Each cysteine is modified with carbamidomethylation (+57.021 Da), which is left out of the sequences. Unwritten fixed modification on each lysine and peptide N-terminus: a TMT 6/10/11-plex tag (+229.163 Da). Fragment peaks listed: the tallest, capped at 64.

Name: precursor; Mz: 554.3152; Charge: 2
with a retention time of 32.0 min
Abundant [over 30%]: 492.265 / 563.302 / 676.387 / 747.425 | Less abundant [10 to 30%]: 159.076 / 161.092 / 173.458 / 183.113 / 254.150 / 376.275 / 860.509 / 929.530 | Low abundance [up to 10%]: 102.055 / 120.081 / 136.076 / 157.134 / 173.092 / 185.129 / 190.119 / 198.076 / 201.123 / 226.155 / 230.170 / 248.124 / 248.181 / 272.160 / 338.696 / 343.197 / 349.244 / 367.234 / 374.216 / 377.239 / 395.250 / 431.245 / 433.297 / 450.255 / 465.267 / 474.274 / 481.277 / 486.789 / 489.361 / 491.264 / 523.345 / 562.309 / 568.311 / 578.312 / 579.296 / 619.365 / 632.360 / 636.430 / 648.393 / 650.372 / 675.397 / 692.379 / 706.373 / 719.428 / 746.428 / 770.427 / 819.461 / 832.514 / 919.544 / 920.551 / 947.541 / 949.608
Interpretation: FN[+0.9840]AIALSAA (confident)
Mods: deamidation on N2
Precursor mass error: -1.5 ppm
Bond coverage: 7 of 8
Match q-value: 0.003
Observed mass: 1106.616 Da
Order not shown by the fragments: none
Ions assigned:
120.081,F immonium
157.134,internal-AI-CO
159.076,internal-SA
161.092,y2
183.113,internal-LS-H2O
185.129,internal-AI
201.123,internal-LS
230.170,whole tag
248.124,y3
254.150,internal-ALS-H2O
272.160,internal-ALS
343.197,y4-H2O
349.244,a1
377.239,b1
492.265,b2
563.302,b3
648.393,a4
676.387,b4
719.428,a5
747.425,b5
832.514,a6
860.509,b6
919.544,a7
920.551,a7 isotope
929.530,b7-H2O
947.541,b7

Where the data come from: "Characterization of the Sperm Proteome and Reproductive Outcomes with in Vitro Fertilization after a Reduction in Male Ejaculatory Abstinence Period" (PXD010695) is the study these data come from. The sample derives from Homo sapiens. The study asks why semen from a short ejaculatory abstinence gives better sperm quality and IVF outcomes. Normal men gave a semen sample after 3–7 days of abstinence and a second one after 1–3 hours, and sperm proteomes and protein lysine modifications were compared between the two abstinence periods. Experimental condition: material: sperm from semen; clinical group: normal. The proteins had been digested by trypsin. Spectra from Orbitrap Fusion, fragmentation method HCD.